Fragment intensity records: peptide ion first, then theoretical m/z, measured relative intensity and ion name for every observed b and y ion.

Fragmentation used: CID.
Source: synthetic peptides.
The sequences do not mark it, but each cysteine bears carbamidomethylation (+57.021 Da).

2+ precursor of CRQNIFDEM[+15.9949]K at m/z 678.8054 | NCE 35
• 294.148 : 17 y2
• 317.139 : 3 b2
• 336.666 : 1 b5(2+)
• 343.147 : 1 y5(2+)
• 399.689 : 1 y6(2+)
• 410.200 : 1 b6(2+)
• 423.191 : 20 y3
• 445.198 : 2 b3
• 467.714 : 3 b7(2+)
• 532.235 : 6 b8(2+)
• 538.218 : 10 y4
• 559.241 : 8 b4
• 598.790 : 1 y9(2+)
• 605.753 : 5 b9(2+)
• 672.325 : 18 b5
• 685.286 : 4 y5
• 798.370 : 2 y6
• 819.393 : 23 b6
• 912.413 : 2 y7
• 934.420 : 100 b7
• 1040.472 : 2 y8
• 1063.463 : 53 b8
• 1196.573 : 1 y9
• 1210.498 : 11 b9

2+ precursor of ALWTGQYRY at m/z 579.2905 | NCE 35
• 182.081 : 2 y1
• 185.128 : 4 b2
• 315.156 : 1 y4(2+)
• 338.182 : 7 y2
• 371.208 : 10 b3
• 394.190 : 1 y6(2+)
• 472.255 : 16 b4
• 487.230 : 100 y7(2+)
• 488.754 : 21 b8(2+)
• 501.246 : 11 y3
• 529.277 : 3 b5
• 543.772 : 3 y8(2+)
• 629.304 : 7 y4
• 657.336 : 5 b6
• 686.326 : 40 y5
• 787.373 : 37 y6
• 820.399 : 3 b7
• 973.453 : 19 y7
• 976.500 : 8 b8
• 1086.537 : 1 y8

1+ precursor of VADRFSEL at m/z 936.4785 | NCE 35
• 286.140 : 2 b3
• 442.241 : 17 b4
• 495.245 : 2 y4
• 589.309 : 4 b5
• 651.346 : 100 y5
• 676.341 : 10 b6
• 766.373 : 9 y6
• 805.384 : 79 b7
• 837.410 : 2 y7

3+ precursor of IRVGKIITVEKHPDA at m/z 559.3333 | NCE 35
• 185.134 : 13 b3(2+)
• 205.082 : 6 y2
• 220.100 : 1 y4(2+)
• 270.192 : 12 b2
• 284.148 : 9 y5(2+)
• 302.135 : 75 y3
• 334.234 : 22 b6(2+)
• 369.261 : 7 b3
• 390.776 : 61 b7(2+)
• 398.203 : 18 y7(2+)
• 426.282 : 51 b4
• 439.194 : 19 y4
• 441.300 : 16 b8(2+)
• 490.834 : 14 b9(2+)
• 505.269 : 100 y9(2+)
• 554.377 : 18 b5
• 555.356 : 2 b10(2+)
• 561.811 : 1 y10(2+)
• 567.289 : 14 y5
• 619.403 : 55 b11(2+)
• 654.370 : 5 y12(2+)
• 667.461 : 51 b6
• 687.933 : 33 b12(2+)
• 696.331 : 51 y6
• 736.459 : 17 b13(2+)
• 780.545 : 47 b7
• 793.972 : 32 b14(2+)
• 795.400 : 46 y7
• 881.593 : 4 b8
• 896.447 : 66 y8
• 980.661 : 2 b9
• 1009.531 : 8 y9
• 1109.704 : 7 b10
• 1237.799 : 7 b11
• 1374.858 : 1 b12

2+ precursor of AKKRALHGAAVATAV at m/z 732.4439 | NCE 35
• 290.171 : 1 y3
• 328.234 : 1 b3
• 361.208 : 1 y4
• 403.261 : 1 b7(2+)
• 455.261 : 1 y10(2+)
• 460.277 : 1 y5
• 467.291 : 2 b9(2+)
• 484.335 : 1 b4
• 502.809 : 9 b10(2+)
• 531.314 : 1 y6
• 552.343 : 32 b11(2+)
• 555.373 : 1 b5
• 587.862 : 43 b12(2+)
• 602.351 : 1 y7
• 632.878 : 2 y13(2+)
• 638.386 : 50 b13(2+)
• 659.372 : 6 y8
• 668.457 : 10 b6
• 673.904 : 100 b14(2+)
• 696.925 : 1 y14(2+)
• 796.431 : 6 y9
• 805.516 : 17 b7
• 862.537 : 2 b8
• 909.515 : 1 y10
• 933.574 : 6 b9
• 980.552 : 1 y11
• 1004.611 : 8 b10
• 1103.680 : 6 b11
• 1136.653 : 1 y12
• 1174.717 : 3 b12
• 1264.748 : 1 y13

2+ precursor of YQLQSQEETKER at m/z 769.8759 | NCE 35
• 292.129 : 34 b2
• 304.162 : 9 y2
• 405.213 : 13 b3
• 432.257 : 8 y3
• 460.228 : 1 y7(2+)
• 503.744 : 4 y8(2+)
• 533.272 : 30 b4
• 533.304 : 30 y4
• 567.773 : 9 y9(2+)
• 618.299 : 1 b10(2+)
• 620.304 : 5 b5
• 624.315 : 92 y10(2+)
• 662.347 : 21 y5
• 682.820 : 2 b11(2+)
• 688.344 : 11 y11(2+)
• 748.362 : 4 b6
• 791.389 : 25 y6
• 877.405 : 5 b7
• 919.448 : 21 y7
• 1006.448 : 100 b8
• 1006.480 : 100 y8
• 1107.495 : 2 b9
• 1134.539 : 44 y9
• 1235.590 : 3 b10
• 1247.623 : 56 y10
• 1364.633 : 16 b11
• 1375.681 : 1 y11

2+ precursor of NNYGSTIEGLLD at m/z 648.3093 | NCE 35
• 229.093 : 4 b2
• 247.129 : 39 y2
• 360.213 : 9 y3
• 392.156 : 15 b3
• 417.234 : 18 y4
• 449.178 : 5 b4
• 536.210 : 24 b5
• 546.277 : 66 y5
• 637.258 : 12 b6
• 659.361 : 14 y6
• 750.342 : 23 b7
• 760.409 : 30 y7
• 847.441 : 12 y8
• 879.384 : 28 b8
• 904.462 : 16 y9
• 936.406 : 7 b9
• 1049.490 : 100 b10
• 1067.526 : 3 y10
• 1162.574 : 4 b11
• 1181.568 : 1 y11

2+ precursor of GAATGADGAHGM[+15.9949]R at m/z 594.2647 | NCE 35
• 200.103 : 2 b3
• 301.151 : 16 b4
• 322.154 : 8 y2
• 358.172 : 3 b5
• 379.176 : 35 y3
• 405.180 : 4 b10(2+)
• 415.682 : 6 y8(2+)
• 429.209 : 5 b6
• 444.193 : 26 y9(2+)
• 494.717 : 66 y10(2+)
• 516.235 : 100 y4
• 530.235 : 49 y11(2+)
• 544.236 : 32 b7
• 587.272 : 19 y5
• 601.258 : 2 b8
• 644.293 : 76 y6
• 672.295 : 13 b9
• 759.320 : 57 y7
• 809.354 : 54 b10
• 830.357 : 40 y8
• 866.375 : 7 b11
• 887.379 : 59 y9
• 988.427 : 25 y10
• 1013.411 : 14 b12

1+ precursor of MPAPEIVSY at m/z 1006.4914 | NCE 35
• 300.138 : 2 b3
• 368.182 : 3 y3
• 397.190 : 2 b4
• 481.266 : 2 y4
• 526.233 : 24 b5
• 610.308 : 1 y5
• 639.317 : 47 b6
• 707.361 : 73 y6
• 738.385 : 100 b7
• 778.398 : 13 y7
• 825.417 : 24 b8
• 875.451 : 10 y8

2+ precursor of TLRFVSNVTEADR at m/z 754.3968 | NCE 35
• 215.139 : 1 b2
• 290.146 : 1 y2
• 361.183 : 27 y3
• 371.240 : 14 b3
• 409.730 : 1 b7(2+)
• 446.212 : 1 y8(2+)
• 459.264 : 2 b8(2+)
• 490.226 : 8 y4
• 509.788 : 2 b9(2+)
• 518.309 : 5 b4
• 569.280 : 2 y10(2+)
• 574.309 : 7 b10(2+)
• 591.273 : 15 y5
• 617.377 : 13 b5
• 647.331 : 17 y11(2+)
• 667.341 : 3 b12(2+)
• 690.342 : 19 y6
• 703.873 : 6 y12(2+)
• 704.409 : 10 b6
• 804.385 : 12 y7
• 818.452 : 11 b7
• 891.417 : 50 y8
• 917.520 : 20 b8
• 990.485 : 32 y9
• 1018.568 : 12 b9
• 1137.553 : 57 y10
• 1147.611 : 48 b10
• 1218.648 : 7 b11
• 1293.655 : 1 y11
• 1333.675 : 100 b12

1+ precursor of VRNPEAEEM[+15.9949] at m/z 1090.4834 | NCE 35
• 370.220 : 16 b3
• 495.176 : 1 y4
• 596.315 : 42 b5
• 667.352 : 4 b6
• 721.271 : 13 y6
• 796.395 : 46 b7
• 835.314 : 5 y7
• 925.437 : 100 b8
• 991.415 : 3 y8

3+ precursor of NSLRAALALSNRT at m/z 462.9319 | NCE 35
• 138.587 : 1 y2(2+)
• 202.082 : 2 b2
• 236.137 : 1 b4(2+)
• 239.124 : 2 y4(2+)
• 271.656 : 1 b5(2+)
• 276.167 : 2 y2
• 295.666 : 19 y5(2+)
• 307.174 : 4 b6(2+)
• 315.166 : 1 b3
• 331.185 : 8 y6(2+)
• 363.716 : 14 b7(2+)
• 387.727 : 4 y7(2+)
• 390.210 : 61 y3
• 399.235 : 41 b8(2+)
• 423.246 : 12 y8(2+)
• 455.777 : 41 b9(2+)
• 471.267 : 1 b4
• 477.242 : 100 y4
• 499.293 : 22 b10(2+)
• 536.815 : 4 y10(2+)
• 542.305 : 1 b5
• 556.315 : 2 b11(2+)
• 590.326 : 38 y5
• 593.357 : 13 y11(2+)
• 613.342 : 7 b6
• 634.365 : 20 b12(2+)
• 636.873 : 3 y12(2+)
• 661.363 : 13 y6
• 726.426 : 15 b7
• 774.447 : 2 y7
• 797.463 : 28 b8
• 845.484 : 1 y8
• 910.547 : 1 b9
• 916.521 : 1 y9

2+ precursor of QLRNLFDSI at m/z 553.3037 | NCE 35
• 219.134 : 28 y2
• 242.150 : 2 b2
• 313.193 : 1 b5(2+)
• 334.161 : 12 y3
• 386.727 : 1 b6(2+)
• 398.251 : 4 b3
• 432.732 : 3 y7(2+)
• 444.240 : 44 b7(2+)
• 481.229 : 16 y4
• 487.756 : 100 b8(2+)
• 489.274 : 4 y8(2+)
• 512.294 : 13 b4
• 594.313 : 2 y5
• 625.378 : 18 b5
• 708.356 : 1 y6
• 772.446 : 31 b6
• 864.457 : 6 y7
• 887.473 : 36 b7
• 974.505 : 11 b8
• 977.541 : 1 y8

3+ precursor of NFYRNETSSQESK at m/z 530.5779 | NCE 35
• 182.097 : 1 y3(2+)
• 234.145 : 17 y2
• 246.127 : 1 y4(2+)
• 262.119 : 8 b2
• 289.643 : 1 y5(2+)
• 291.145 : 1 b4(2+)
• 333.159 : 2 y6(2+)
• 348.167 : 1 b5(2+)
• 363.187 : 1 y3
• 383.682 : 2 y7(2+)
• 412.688 : 5 b6(2+)
• 425.182 : 2 b3
• 448.204 : 1 y8(2+)
• 463.212 : 6 b7(2+)
• 491.246 : 2 y4
• 505.225 : 2 y9(2+)
• 506.728 : 2 b8(2+)
• 550.244 : 1 b9(2+)
• 578.278 : 6 y5
• 581.283 : 1 b4
• 583.276 : 4 y10(2+)
• 614.273 : 1 b10(2+)
• 664.807 : 100 y11(2+)
• 665.310 : 100 y6
• 678.794 : 2 b11(2+)
• 695.326 : 1 b5
• 722.310 : 1 b12(2+)
• 738.342 : 4 y12(2+)
• 766.358 : 6 y7
• 824.369 : 2 b6
• 895.400 : 1 y8
• 925.416 : 1 b7
• 1009.443 : 1 y9
• 1012.448 : 1 b8
• 1099.480 : 1 b9
• 1227.539 : 1 b10